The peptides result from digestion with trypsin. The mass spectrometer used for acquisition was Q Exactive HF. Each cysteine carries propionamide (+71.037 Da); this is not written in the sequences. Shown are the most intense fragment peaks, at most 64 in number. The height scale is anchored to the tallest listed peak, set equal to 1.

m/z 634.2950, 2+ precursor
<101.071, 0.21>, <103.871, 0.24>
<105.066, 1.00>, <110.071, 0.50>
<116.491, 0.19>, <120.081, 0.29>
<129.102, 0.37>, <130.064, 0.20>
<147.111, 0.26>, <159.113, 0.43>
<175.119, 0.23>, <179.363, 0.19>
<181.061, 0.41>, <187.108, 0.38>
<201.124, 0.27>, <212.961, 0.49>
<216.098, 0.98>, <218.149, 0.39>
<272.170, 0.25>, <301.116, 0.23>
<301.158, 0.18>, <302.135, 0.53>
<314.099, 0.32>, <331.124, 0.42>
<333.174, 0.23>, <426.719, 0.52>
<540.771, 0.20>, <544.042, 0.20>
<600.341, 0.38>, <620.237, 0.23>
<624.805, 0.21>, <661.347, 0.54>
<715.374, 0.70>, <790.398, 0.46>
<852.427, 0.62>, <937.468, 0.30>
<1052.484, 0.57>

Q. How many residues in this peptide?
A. 11 residues long.

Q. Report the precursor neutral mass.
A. 1266.575 Da, i.e. (m/z − 1.00728) × 2.

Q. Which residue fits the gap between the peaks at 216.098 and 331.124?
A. With a residue mass of 115.027, aspartate (D) matches the gap of 115.026.

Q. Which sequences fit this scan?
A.
1. SQDFETINDAK | 99%

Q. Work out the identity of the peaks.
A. imm. Q (101.07) | imm. F (120.08) | y1-H2O (129.10) | y1 (147.11) | y2-NH3 (201.12) | b2 (216.10) | y2 (218.15) | b3-NH3 (314.10) | b3 (331.12) | y3 (333.17) | y6 (661.35) | y7 (790.40) | y8 (937.47) | y9 (1052.48)

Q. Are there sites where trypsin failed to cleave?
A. None were missed.

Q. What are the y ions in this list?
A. y1, y2, y3, y6, y7, y8 and y9.

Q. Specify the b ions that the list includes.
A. b2 and b3.

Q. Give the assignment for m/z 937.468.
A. You are looking at y8 at m/z 937.468, which corresponds to the last 8 residues (FETINDAK), charge 1+.